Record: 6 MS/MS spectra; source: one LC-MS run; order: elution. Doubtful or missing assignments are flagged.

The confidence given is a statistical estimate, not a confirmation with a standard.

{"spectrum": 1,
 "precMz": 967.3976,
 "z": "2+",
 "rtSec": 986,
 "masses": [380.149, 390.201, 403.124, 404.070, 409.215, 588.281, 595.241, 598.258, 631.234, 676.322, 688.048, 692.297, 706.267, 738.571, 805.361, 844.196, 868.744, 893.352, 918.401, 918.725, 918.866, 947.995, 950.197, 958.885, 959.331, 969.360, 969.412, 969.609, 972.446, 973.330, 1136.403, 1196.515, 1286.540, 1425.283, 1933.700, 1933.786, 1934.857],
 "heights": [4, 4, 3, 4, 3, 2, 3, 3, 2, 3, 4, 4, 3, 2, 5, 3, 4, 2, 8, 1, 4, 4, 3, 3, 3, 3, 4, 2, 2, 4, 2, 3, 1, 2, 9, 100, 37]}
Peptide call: YESGPDGGEEDGTGS(+79.97)LKR [0.40]; else YESGPDGGEEDGT(+79.97)GSLKR [0.20]; else another sequence or form [0.40]
Positional isomers that this scan does not fully resolve.
Measured neutral mass: 1932.781 Da
Labelled peaks, taking the likeliest candidate:
380.149: b3
631.234: b6-H2O
706.267: b7
918.401: parent-H3PO4 2+
958.885: parent-NH3 2+
1136.403: b11
1933.786: parent

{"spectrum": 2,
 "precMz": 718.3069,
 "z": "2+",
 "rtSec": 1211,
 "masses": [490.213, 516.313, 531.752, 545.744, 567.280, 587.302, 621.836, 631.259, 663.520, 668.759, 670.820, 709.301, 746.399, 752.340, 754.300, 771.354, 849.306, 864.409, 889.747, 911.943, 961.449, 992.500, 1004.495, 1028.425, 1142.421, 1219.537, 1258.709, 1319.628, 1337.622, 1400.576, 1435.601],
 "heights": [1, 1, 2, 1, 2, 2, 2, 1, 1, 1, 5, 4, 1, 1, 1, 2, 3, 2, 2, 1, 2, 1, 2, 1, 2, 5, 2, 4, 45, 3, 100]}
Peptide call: SEEKIS(+79.97)DSEGFK [0.90]
Mass error: +5.3 ppm
Matched intensity: 62%
Measured neutral mass: 1434.599 Da
Labelled peaks:
545.744: y9 2+
567.280: y5
587.302: b5
709.301: parent-H2O 2+
754.300: b6
771.354: b7-H3PO4
849.306: y7
864.409: y8-H3PO4
992.500: y9-H3PO4
1142.421: b10
1219.537: y10
1435.601: parent

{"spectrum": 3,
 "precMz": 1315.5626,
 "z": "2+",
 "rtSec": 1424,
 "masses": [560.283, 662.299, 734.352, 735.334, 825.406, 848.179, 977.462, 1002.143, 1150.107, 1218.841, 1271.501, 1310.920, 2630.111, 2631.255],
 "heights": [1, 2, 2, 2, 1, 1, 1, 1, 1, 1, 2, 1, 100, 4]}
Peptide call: SPSEESAPTTS(+79.97)PESVSGSVPSSGSSGR [0.20]; else S(+79.97)PSEESAPTTSPESVSGSVPSSGSSGR [0.10]; else SPSEESAPTTSPES(+79.97)VSGSVPSSGSSGR [0.10]; else SPSEESAPTTSPESVS(+79.97)GSVPSSGSSGR [0.10]; else another sequence or form [0.50]
Positional isomers that this scan does not fully resolve.
Measured neutral mass: 2629.111 Da
Labelled peaks, taking the likeliest candidate:
734.352: y8
977.462: y11
2630.111: parent

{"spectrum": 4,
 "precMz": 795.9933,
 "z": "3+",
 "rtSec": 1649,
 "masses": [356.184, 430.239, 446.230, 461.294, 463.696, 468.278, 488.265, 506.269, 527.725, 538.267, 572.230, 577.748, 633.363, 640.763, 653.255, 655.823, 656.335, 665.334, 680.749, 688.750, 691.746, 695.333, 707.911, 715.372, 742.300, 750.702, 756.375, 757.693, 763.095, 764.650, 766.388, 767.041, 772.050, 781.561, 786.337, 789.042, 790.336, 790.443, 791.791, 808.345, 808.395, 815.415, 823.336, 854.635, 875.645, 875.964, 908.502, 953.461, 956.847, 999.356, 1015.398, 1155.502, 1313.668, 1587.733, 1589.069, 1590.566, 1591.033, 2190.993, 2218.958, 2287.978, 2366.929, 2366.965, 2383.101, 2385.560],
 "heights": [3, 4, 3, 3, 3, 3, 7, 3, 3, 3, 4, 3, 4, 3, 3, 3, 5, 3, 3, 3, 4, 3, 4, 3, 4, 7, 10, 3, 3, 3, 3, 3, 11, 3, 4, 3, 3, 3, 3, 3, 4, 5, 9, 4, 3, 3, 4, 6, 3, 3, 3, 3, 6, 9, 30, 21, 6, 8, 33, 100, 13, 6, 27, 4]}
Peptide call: S(+79.97)PPRPSPGGLHY(+79.97)SDEDIC(+57.02)NK [0.35]; else S(+79.97)PPRPSPGGLHYS(+79.97)DEDIC(+57.02)NK [0.10]; else SPPRPS(+79.97)PGGLHY(+79.97)SDEDIC(+57.02)NK [0.10]; else another sequence or form [0.45]
Positional isomers that this scan does not fully resolve.
Measured neutral mass: 2384.958 Da
Labelled peaks, taking the likeliest candidate:
680.749: y10 2+
815.415: b9-H3PO4
2218.958: y19

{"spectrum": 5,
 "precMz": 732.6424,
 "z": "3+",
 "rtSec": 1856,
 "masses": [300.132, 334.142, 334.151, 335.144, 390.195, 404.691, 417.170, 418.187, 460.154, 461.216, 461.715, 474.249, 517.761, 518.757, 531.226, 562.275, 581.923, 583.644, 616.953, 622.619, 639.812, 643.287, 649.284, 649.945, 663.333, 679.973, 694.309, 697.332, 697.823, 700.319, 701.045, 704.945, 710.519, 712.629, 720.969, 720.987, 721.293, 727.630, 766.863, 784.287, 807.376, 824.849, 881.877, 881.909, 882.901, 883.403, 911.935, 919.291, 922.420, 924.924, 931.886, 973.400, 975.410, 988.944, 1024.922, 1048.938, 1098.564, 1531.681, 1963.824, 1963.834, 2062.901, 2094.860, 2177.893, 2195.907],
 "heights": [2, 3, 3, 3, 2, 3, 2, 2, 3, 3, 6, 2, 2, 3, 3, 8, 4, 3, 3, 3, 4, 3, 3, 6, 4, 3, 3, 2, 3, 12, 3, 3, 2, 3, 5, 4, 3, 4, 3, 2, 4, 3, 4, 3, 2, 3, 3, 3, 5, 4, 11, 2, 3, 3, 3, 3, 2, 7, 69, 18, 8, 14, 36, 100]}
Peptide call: TMTTNSS(+79.97)DPFLNSGTYHSR [0.45]; else TMTTNS(+79.97)SDPFLNSGTYHSR [0.30]; else TMTT(+79.97)NSSDPFLNSGTYHSR [0.25]
Positional isomers that this scan does not fully resolve.
Measured neutral mass: 2194.905 Da
Labelled peaks, taking the likeliest candidate:
334.142: b3
461.216: y8 2+
517.761: y9 2+
531.226: b5-H2O
562.275: y4
639.812: y11 2+
663.333: y5
697.332: y12 2+
807.376: y7
882.901: y16-H3PO4 2+
883.403: y16-H3PO4 2+ isotope
931.886: y16 2+
973.400: y17-H2O 2+
1963.824: y17
2094.860: y18
2195.907: parent

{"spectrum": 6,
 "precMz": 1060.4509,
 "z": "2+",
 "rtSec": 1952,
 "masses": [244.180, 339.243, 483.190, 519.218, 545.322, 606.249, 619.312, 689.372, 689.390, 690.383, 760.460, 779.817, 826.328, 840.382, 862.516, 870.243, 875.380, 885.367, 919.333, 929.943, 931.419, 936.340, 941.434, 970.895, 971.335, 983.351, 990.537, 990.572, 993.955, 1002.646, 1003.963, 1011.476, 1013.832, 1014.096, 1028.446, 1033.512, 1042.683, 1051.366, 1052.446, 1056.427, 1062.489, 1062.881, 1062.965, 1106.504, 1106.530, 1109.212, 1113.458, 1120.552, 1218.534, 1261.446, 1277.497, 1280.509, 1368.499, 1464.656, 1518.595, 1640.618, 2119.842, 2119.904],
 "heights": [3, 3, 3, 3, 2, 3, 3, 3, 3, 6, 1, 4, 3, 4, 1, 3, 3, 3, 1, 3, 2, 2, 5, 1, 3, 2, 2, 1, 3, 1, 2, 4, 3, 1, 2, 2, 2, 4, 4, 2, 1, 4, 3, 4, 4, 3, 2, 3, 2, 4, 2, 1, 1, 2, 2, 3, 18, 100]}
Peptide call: EELM(+15.99)SSDLEETAGS(+79.97)TSIPK [0.45]; else EELM(+15.99)SSDLEETAGSTS(+79.97)IPK [0.25]; else EELM(+15.99)SSDLEET(+79.97)AGSTSIPK [0.10]; else EELM(+15.99)SSDLEETAGST(+79.97)SIPK [0.05]
Positional isomers that this scan does not fully resolve.
Measured neutral mass: 2118.887 Da
Labelled peaks, taking the likeliest candidate:
519.218: b4
545.322: y5
606.249: b5
840.382: y8
931.419: y17 2+
941.434: y9
1011.476: parent-H3PO4 2+
1052.446: y10-H2O
1280.509: b11
2119.904: parent

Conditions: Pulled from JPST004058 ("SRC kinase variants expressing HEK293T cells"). Species sampled: Homo sapiens. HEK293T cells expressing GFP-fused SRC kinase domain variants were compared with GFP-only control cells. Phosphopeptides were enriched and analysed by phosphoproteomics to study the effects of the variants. Recorded for this sample: strain: HEK293T; material: cell lysate; extract: TiO2 phosphopeptide enrichment; genotype: GFP only (control). The digesting enzyme was trypsin.